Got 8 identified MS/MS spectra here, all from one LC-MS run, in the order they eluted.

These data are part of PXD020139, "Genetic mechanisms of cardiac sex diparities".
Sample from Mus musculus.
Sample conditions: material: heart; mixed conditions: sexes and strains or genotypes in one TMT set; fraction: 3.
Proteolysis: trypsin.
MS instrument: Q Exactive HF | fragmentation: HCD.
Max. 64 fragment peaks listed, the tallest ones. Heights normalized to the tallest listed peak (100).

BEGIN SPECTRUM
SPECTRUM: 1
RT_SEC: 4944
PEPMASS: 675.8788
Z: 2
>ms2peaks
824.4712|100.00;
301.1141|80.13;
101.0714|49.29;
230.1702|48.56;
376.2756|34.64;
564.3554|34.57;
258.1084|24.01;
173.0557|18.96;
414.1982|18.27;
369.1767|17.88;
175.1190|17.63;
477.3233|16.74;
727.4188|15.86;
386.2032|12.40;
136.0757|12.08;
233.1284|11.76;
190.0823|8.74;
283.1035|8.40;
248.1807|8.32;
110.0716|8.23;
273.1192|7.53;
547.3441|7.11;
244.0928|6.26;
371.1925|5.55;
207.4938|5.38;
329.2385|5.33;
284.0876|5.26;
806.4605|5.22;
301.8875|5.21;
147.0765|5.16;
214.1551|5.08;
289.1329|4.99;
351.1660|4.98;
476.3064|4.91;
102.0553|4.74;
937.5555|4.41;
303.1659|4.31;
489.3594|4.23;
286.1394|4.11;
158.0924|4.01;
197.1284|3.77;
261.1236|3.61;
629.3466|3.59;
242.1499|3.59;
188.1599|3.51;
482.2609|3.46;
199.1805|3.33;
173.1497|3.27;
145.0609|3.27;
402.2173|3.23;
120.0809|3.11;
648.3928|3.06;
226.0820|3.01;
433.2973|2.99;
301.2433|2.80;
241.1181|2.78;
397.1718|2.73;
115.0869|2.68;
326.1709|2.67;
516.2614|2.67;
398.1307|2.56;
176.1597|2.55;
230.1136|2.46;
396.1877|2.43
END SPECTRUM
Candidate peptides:
1. GDQLIPYSTK[TMT6plex], secure
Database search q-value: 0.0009
From protein: Transmembrane protein 43 (Tmem43, Q9DBS1)
Species: Mus musculus
Fragment annotation:
m/z 101.0714: Imm-Q
m/z 136.0757: Imm-Y
m/z 145.0609: a2
m/z 173.0557: b2
m/z 214.1551: int. QL-CO
m/z 230.1702: tag ion
m/z 233.1284: int. PY-CO
m/z 242.1499: int. QL
m/z 244.0928: int. DQ
m/z 261.1236: int. PY
m/z 273.1192: a3
m/z 283.1035: b3-H2O
m/z 284.0876: b3-NH3
m/z 301.1141: b3
m/z 376.2756: y1
m/z 386.2032: a4
m/z 396.1877: b4-H2O
m/z 397.1718: b4-NH3
m/z 414.1982: b4
m/z 477.3233: y2
m/z 564.3554: y3
m/z 727.4188: y4
m/z 806.4605: y5-H2O
m/z 824.4712: y5
m/z 937.5555: y6

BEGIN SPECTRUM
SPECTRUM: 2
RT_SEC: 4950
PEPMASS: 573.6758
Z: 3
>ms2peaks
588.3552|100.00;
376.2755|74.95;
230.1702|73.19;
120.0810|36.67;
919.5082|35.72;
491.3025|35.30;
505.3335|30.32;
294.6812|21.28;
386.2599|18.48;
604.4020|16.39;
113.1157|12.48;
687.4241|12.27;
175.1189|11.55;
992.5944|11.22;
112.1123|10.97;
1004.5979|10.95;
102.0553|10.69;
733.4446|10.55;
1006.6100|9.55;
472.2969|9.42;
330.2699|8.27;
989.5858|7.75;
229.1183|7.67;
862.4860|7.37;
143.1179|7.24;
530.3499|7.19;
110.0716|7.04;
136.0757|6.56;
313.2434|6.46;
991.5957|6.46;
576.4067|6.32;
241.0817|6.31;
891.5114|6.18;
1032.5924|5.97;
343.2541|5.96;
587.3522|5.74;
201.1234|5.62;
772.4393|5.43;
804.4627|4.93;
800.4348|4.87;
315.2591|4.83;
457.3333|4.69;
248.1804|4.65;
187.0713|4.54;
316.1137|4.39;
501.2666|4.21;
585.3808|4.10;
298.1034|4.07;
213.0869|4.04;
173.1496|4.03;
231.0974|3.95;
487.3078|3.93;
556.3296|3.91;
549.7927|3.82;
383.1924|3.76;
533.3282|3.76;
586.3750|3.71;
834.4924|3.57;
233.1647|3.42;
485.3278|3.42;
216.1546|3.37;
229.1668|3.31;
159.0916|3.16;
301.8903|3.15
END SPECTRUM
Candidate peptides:
1. FK[TMT6plex]VEEGIVPDK[TMT6plex], secure
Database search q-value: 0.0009
From protein: Titin (Ttn, A2ASS6)
Species: Mus musculus
Fragment annotation:
m/z 102.0553: Imm-E
m/z 120.0810: Imm-F
m/z 187.0713: int. EG
m/z 201.1234: int. VE-CO
m/z 213.0869: int. PD
m/z 229.1183: int. VE
m/z 230.1702: tag ion
m/z 294.6812: y3^2
m/z 298.1034: int. EEG-H2O
m/z 316.1137: int. EEG
m/z 376.2755: y1
m/z 457.3333: int. K[TMT6plex]V
m/z 491.3025: y2
m/z 505.3335: b2
m/z 549.7927: y8-NH3^2
m/z 576.4067: a3
m/z 586.3750: int. K[TMT6plex]VE
m/z 588.3552: y3
m/z 604.4020: b3
m/z 687.4241: y4
m/z 733.4446: b4
m/z 834.4924: a5
m/z 862.4860: b5
m/z 891.5114: a6
m/z 919.5082: b6
m/z 1004.5979: a7
m/z 1032.5924: b7

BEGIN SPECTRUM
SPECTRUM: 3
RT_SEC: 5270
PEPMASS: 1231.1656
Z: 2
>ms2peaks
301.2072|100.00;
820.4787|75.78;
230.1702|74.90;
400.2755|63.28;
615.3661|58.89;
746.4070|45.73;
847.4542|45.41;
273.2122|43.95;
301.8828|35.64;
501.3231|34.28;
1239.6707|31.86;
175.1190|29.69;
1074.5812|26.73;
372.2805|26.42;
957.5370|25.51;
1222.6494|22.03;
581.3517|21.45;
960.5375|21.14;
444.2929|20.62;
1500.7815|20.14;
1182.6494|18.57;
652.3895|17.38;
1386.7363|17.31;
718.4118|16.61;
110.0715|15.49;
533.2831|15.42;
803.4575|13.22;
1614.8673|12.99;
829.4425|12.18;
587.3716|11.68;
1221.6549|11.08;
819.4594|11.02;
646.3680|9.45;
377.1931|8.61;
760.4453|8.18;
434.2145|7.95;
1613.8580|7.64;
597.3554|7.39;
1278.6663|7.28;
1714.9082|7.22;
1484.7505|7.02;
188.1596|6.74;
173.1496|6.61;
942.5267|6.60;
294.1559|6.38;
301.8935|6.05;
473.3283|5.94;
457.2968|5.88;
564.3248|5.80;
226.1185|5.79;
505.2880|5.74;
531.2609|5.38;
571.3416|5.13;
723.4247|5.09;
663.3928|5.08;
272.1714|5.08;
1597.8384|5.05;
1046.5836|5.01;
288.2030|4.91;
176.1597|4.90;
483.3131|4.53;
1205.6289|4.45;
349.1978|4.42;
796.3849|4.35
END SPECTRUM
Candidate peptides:
1. [TMT6plex]-AVTNMTLNFGPQHPAAHGVLR isolated at M+1, secure
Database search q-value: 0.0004
From protein: NADH dehydrogenase [ubiquinone] iron-sulfur protein 2, mitochondrial (Ndufs2, Q91WD5)
Species: Mus musculus
Fragment annotation:
m/z 110.0715: Imm-H
m/z 175.1190: y1
m/z 226.1185: int. PQ
m/z 230.1702: tag ion
m/z 273.2122: a1
m/z 288.2030: y2
m/z 294.1559: int. HGV
m/z 301.2072: b1
m/z 372.2805: a2
m/z 377.1931: int. HPAA
m/z 400.2755: b2
m/z 434.2145: int. QHPA
m/z 444.2929: y4
m/z 473.3283: a3
m/z 483.3131: b3-H2O
m/z 501.3231: b3
m/z 533.2831: int. PAAHGV
m/z 564.3248: y5-NH3
m/z 581.3517: y5
m/z 587.3716: a4
m/z 597.3554: b4-H2O
m/z 615.3661: b4
m/z 652.3895: y6
m/z 718.4118: a5
m/z 723.4247: y7
m/z 746.4070: b5
m/z 803.4575: y8-NH3
m/z 819.4594: a6
m/z 820.4787: y8
m/z 829.4425: b6-H2O
m/z 847.4542: b6
m/z 942.5267: b7-H2O
m/z 957.5370: y9
m/z 960.5375: b7
m/z 1046.5836: a8
m/z 1074.5812: b8
m/z 1182.6494: y11
m/z 1221.6549: b9
m/z 1222.6494: y12-NH3
m/z 1239.6707: y12
m/z 1278.6663: b10
m/z 1386.7363: y13
m/z 1500.7815: y14
m/z 1613.8580: y15
m/z 1614.8673: y15 isotope
m/z 1714.9082: y16

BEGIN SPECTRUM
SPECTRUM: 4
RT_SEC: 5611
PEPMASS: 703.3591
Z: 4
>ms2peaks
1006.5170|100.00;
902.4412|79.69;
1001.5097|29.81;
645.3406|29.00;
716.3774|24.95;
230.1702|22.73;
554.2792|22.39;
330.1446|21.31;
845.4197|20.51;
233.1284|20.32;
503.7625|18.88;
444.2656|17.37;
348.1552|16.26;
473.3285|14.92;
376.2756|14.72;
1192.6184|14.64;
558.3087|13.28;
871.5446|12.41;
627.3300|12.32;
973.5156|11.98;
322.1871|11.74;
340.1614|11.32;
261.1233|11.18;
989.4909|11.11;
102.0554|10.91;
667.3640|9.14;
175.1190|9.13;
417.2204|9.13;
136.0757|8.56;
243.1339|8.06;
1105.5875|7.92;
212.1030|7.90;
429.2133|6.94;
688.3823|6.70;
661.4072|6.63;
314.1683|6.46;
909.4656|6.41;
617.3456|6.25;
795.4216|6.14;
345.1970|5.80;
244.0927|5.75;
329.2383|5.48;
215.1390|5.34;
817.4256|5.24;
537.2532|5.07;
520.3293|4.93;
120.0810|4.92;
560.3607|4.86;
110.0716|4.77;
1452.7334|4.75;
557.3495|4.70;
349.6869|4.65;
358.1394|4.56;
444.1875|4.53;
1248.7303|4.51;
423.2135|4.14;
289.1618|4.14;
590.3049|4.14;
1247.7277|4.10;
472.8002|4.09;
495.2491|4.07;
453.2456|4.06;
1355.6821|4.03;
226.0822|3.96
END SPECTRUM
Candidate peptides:
1. [TMT6plex]-VDNSAEGVIENPYSVPNQIHQNR isolated at M+1, secure
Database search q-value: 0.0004
From protein: Isoform 3 of Titin (Ttn, A2ASS6-3)
Species: Mus musculus
Fragment annotation:
m/z 102.0554: Imm-E
m/z 110.0716: Imm-H
m/z 136.0757: Imm-Y
m/z 175.1190: y1
m/z 212.1030: int. NP
m/z 215.1390: int. IE-CO
m/z 226.0822: int. EN-H2O
m/z 230.1702: tag ion
m/z 233.1284: int. PY-CO
m/z 243.1339: int. IE
m/z 244.0927: int. EN
m/z 261.1233: int. PY
m/z 289.1618: y2
m/z 329.2383: b1
m/z 330.1446: int. PYS-H2O
m/z 340.1614: int. PNQ
m/z 348.1552: int. PYS
m/z 417.2204: y3
m/z 444.2656: b2
m/z 453.2456: int. PNQI
m/z 495.2491: y8-NH3^2
m/z 503.7625: y8^2
m/z 537.2532: y4-NH3
m/z 554.2792: y4
m/z 558.3087: b3
m/z 590.3049: int. PNQIH
m/z 617.3456: a4
m/z 627.3300: b4-H2O
m/z 645.3406: b4
m/z 667.3640: y5
m/z 688.3823: a5
m/z 716.3774: b5
m/z 795.4216: y6
m/z 817.4256: a6
m/z 845.4197: b6
m/z 902.4412: b7
m/z 909.4656: y7
m/z 973.5156: a8
m/z 989.4909: y8-NH3
m/z 1001.5097: b8
m/z 1006.5170: y8
m/z 1105.5875: y9
m/z 1192.6184: y10
m/z 1355.6821: y11
m/z 1452.7334: y12

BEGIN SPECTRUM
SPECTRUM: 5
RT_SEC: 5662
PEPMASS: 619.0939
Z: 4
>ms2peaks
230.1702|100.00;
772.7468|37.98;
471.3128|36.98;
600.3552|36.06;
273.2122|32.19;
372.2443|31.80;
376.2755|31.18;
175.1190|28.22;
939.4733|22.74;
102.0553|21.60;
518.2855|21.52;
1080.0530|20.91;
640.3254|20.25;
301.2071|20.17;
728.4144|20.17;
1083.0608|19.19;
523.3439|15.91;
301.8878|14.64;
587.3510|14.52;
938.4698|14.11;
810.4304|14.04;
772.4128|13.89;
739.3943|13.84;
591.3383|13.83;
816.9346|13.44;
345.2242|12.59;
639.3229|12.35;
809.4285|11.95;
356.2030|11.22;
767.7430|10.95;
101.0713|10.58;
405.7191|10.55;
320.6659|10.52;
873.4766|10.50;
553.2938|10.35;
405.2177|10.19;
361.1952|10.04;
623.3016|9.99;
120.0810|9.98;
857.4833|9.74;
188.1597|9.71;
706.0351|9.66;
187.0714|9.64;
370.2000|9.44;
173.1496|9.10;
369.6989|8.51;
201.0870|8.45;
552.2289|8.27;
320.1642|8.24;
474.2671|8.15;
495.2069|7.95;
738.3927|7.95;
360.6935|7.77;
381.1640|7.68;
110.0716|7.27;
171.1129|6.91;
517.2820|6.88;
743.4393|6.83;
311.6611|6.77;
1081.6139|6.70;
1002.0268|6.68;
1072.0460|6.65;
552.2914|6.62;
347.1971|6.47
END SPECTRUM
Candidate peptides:
1. [TMT6plex]-AAVEQLTEEQK[TMT6plex]NEFK[TMT6plex] plus a sodium ion in place of a proton (+21.982 Da), site not determined, probable
From protein: Troponin C, slow skeletal and cardiac muscles (Tnnc1, P19123)
Species: Mus musculus
Fragment annotation:
m/z 101.0713: Imm-Q
m/z 102.0553: Imm-E
m/z 120.0810: Imm-F
m/z 230.1702: tag ion
m/z 273.2122: a1
m/z 301.2071: b1
m/z 372.2443: b2
m/z 376.2755: y1
m/z 471.3128: b3
m/z 495.2069: int. LTEE[Cation:Na]
m/z 523.3439: y2
m/z 600.3552: b4
m/z 728.4144: b5
m/z 816.9346: y9^2
m/z 873.4766: y10^2
m/z 1002.0268: y12^2

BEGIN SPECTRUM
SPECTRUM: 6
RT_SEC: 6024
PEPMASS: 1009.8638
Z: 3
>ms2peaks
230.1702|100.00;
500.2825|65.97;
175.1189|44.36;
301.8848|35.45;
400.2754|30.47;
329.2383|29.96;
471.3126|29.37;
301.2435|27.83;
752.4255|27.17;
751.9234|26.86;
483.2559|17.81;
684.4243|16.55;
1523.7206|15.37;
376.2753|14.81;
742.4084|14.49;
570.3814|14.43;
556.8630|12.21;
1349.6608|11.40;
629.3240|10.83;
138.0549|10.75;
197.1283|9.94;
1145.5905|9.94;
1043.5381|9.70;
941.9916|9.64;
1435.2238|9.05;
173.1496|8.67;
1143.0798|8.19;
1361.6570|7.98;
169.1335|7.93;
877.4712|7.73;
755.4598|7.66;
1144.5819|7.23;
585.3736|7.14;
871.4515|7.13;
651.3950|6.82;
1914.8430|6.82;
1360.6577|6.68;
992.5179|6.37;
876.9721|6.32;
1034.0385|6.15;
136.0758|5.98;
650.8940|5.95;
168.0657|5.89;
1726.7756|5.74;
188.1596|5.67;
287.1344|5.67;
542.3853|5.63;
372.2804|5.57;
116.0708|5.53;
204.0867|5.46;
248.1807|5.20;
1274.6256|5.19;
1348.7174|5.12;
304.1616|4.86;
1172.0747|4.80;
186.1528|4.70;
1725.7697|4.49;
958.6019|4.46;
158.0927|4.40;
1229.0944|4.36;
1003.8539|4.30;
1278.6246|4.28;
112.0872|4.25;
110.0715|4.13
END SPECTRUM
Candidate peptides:
1. [TMT6plex]-VAAVNAK[TMT6plex]GMSDYSETTAEIEPVER isolated at M+2, secure
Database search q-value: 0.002
From protein: Titin (Ttn, A2ASS6)
Species: Mus musculus
Fragment annotation:
m/z 112.0872: Imm-R-NH3
m/z 136.0758: Imm-Y
m/z 158.0927: y1-NH3
m/z 169.1335: int. PV-CO
m/z 175.1189: y1
m/z 197.1283: int. PV
m/z 230.1702: tag ion
m/z 287.1344: y2-NH3
m/z 301.2435: a1
m/z 304.1616: y2
m/z 329.2383: b1
m/z 372.2804: a2
m/z 400.2754: b2
m/z 471.3126: b3
m/z 483.2559: y4-NH3
m/z 500.2825: y4
m/z 542.3853: a4
m/z 556.8630: b7^2
m/z 570.3814: b4
m/z 585.3736: b8^2
m/z 629.3240: y5
m/z 650.8940: b9^2
m/z 651.3950: b9^2 isotope
m/z 684.4243: b5
m/z 742.4084: y6
m/z 751.9234: b11^2
m/z 752.4255: b11^2 isotope
m/z 755.4598: b6
m/z 871.4515: y7
m/z 876.9721: b13^2
m/z 877.4712: b13^2 isotope
m/z 1043.5381: y9
m/z 1144.5819: y10
m/z 1145.5905: y10 isotope
m/z 1360.6577: y12
m/z 1361.6570: y12 isotope
m/z 1523.7206: y13
m/z 1725.7697: y15
m/z 1726.7756: y15 isotope

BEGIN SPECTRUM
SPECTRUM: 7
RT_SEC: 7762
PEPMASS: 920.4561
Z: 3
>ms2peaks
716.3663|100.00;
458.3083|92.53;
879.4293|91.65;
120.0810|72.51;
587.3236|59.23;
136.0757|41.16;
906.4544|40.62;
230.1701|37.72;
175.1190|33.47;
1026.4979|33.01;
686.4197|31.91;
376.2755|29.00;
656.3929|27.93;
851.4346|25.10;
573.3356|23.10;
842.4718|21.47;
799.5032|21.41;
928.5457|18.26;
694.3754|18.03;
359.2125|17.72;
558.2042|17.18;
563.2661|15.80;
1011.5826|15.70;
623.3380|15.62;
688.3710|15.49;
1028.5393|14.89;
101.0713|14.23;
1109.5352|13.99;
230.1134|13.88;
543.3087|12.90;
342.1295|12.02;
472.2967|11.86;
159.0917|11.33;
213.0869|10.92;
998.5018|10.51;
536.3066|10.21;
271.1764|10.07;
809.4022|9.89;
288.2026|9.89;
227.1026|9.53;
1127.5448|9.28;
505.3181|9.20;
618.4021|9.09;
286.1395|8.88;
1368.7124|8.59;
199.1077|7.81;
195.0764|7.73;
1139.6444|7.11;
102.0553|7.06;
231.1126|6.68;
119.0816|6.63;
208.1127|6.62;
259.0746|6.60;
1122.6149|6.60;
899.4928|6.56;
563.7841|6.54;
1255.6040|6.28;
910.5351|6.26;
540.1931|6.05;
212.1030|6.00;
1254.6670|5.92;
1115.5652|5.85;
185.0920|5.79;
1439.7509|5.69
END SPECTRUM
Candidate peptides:
1. [TMT6plex]-ELDEYFTQANDQM[Oxidation]EIIDGLIR isolated at M+1, secure
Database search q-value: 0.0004
From protein: Desmoplakin (Dsp, E9Q557)
Species: Mus musculus
Fragment annotation:
m/z 101.0713: Imm-Q
m/z 102.0553: Imm-E
m/z 120.0810: Imm-F
m/z 136.0757: Imm-Y
m/z 175.1190: y1
m/z 212.1030: int. TQ-H2O
m/z 230.1134: int. TQ
m/z 230.1701: tag ion
m/z 271.1764: y2-NH3
m/z 286.1395: int. IDG
m/z 288.2026: y2
m/z 359.2125: b1
m/z 458.3083: y4
m/z 472.2967: b2
m/z 573.3356: y5
m/z 587.3236: b3
m/z 686.4197: y6
m/z 688.3710: a4
m/z 716.3663: b4
m/z 799.5032: y7
m/z 851.4346: a5
m/z 879.4293: b5
m/z 910.5351: y8-H2O
m/z 928.5457: y8
m/z 998.5018: a6
m/z 1011.5826: y9-CH4SO
m/z 1026.4979: b6
m/z 1109.5352: b7-H2O
m/z 1127.5448: b7
m/z 1139.6444: y10-CH4SO
m/z 1254.6670: y11-CH4SO
m/z 1255.6040: b8
m/z 1368.7124: y12-CH4SO
m/z 1439.7509: y13-CH4SO

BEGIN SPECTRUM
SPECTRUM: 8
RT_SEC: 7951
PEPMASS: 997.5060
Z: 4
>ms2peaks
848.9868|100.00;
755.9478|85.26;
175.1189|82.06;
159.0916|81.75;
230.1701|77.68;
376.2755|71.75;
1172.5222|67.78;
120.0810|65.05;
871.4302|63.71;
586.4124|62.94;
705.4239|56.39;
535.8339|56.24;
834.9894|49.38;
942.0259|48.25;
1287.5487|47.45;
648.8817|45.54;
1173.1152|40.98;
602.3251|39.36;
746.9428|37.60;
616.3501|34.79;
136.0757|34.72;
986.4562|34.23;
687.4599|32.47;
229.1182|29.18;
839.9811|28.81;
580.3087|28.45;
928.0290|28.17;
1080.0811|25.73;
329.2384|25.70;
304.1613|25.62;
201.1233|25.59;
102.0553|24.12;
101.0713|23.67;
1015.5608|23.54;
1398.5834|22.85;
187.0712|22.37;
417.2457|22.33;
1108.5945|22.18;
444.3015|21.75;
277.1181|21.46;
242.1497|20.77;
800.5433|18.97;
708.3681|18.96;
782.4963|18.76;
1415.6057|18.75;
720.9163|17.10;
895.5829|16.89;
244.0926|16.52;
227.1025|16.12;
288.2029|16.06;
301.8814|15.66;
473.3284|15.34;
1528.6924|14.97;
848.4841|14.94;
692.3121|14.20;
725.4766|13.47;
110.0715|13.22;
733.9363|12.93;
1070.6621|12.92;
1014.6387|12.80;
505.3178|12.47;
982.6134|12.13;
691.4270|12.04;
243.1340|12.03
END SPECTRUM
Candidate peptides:
1. [TMT6plex]-VTGEPK[TMT6plex]PEITWWFEGEILQDGEDYQYIER isolated at M+1, secure
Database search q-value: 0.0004
From protein: Nexilin (Nexn, Q7TPW1)
Species: Mus musculus
Fragment annotation:
m/z 101.0713: Imm-Q
m/z 102.0553: Imm-E
m/z 120.0810: Imm-F
m/z 136.0757: Imm-Y
m/z 159.0916: Imm-W
m/z 175.1189: y1
m/z 187.0712: int. GE
m/z 227.1025: int. EP
m/z 230.1701: tag ion
m/z 242.1497: int. LQ
m/z 243.1340: int. EI
m/z 244.0926: int. QD
m/z 277.1181: int. FE
m/z 304.1613: y2
m/z 329.2384: b1
m/z 417.2457: y3
m/z 535.8339: b6^2
m/z 580.3087: y4
m/z 616.3501: b4
m/z 648.8817: b8^2
m/z 705.4239: b9^2
m/z 708.3681: y5
m/z 746.9428: b10-H2O^2
m/z 755.9478: b10^2
m/z 839.9811: b11-H2O^2
m/z 848.9868: b11^2
m/z 871.4302: y6
m/z 942.0259: b12^2
m/z 986.4562: y7
m/z 1015.5608: b13^2
m/z 1070.6621: b6
m/z 1080.0811: b14^2
m/z 1108.5945: b15^2
m/z 1172.5222: y9
m/z 1173.1152: b16^2
m/z 1287.5487: y10
m/z 1398.5834: y11-NH3
m/z 1415.6057: y11
m/z 1528.6924: y12